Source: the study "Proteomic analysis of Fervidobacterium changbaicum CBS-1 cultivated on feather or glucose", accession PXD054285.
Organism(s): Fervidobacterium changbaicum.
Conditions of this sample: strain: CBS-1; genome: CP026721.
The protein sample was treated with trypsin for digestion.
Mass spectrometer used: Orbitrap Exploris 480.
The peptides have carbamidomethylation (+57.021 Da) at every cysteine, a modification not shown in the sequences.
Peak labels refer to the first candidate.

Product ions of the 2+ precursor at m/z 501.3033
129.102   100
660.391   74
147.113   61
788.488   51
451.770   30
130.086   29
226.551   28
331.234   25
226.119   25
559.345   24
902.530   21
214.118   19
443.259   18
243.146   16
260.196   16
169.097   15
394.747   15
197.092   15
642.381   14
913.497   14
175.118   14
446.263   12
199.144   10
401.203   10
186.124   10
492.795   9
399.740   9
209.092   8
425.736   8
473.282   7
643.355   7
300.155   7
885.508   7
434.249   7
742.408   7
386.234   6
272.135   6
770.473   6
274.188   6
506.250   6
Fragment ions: y1 (147.11), y2 (260.20), y3 (331.23), y4 (446.26), y5 (559.35), y6 (660.39), y7 (788.49), y7^2 (394.75), y8 (902.53), y8^2 (451.77), b2 (214.12), b4 (443.26), b7 (742.41), y1-H2O (129.10), y1-NH3 (130.09), y6-H2O (642.38), y7-H2O (770.47), y7-NH3^2 (386.23), y8-NH3 (885.51), b2-NH3 (197.09), a2 (186.12), prec-NH3^2 (492.80), internal-NK (243.15), internal-LDA (300.16), internal-TLDA (401.20)
Match: VNKTLDALK
Match confidence: 99%
Mods: none; Explained intensity: 78%; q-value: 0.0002; Protein match: Uncharacterized protein (CBS1_04960, A0ABX5QRW9); Species: Fervidobacterium changbaicum